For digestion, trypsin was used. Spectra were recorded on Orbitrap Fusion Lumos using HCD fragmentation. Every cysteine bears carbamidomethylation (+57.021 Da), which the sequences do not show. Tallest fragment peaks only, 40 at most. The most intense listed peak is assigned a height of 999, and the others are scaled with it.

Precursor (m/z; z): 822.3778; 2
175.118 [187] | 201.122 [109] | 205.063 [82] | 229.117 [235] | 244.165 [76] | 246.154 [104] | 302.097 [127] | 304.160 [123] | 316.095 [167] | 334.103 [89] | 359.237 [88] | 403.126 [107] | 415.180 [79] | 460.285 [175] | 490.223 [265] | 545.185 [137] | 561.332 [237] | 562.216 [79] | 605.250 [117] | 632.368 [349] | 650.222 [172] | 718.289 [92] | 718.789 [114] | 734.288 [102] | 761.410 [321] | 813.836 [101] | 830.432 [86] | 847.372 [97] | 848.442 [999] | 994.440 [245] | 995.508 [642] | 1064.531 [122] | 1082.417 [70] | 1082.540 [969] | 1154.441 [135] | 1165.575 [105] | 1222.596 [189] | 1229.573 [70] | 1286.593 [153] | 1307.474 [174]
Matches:
#1 LDEGM(+15.99)SFSEATTLAR (99%)
Mods: oxidation on M5
Molecular formula: C68H110N18O27S
Precursor error: -6.0 ppm
Intensity explained: 73%
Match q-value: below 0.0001
Stretches of unproven order: L1-D2
Explained peaks: 175.12 -> y1+, 201.12 -> a2+, 205.06 -> int. GM(+15.99), 229.12 -> b2+, 246.15 -> y2+, 302.10 -> int. DEG, 316.10 -> int. EGM(+15.99)-H2O, 334.10 -> int. EGM(+15.99), 359.24 -> y3+, 415.18 -> b4+, 460.29 -> y4+, 561.33 -> y5+, 562.22 -> b5+, 632.37 -> y6+, 761.41 -> y7+, 830.43 -> y8-H2O+, 848.44 -> y8+, 995.51 -> y9+, 1064.53 -> y10-H2O+, 1082.54 -> y10+, 1165.58 -> y11-CH4SO+, 1222.60 -> y12-CH4SO+, 1229.57 -> y11+, 1286.59 -> y12+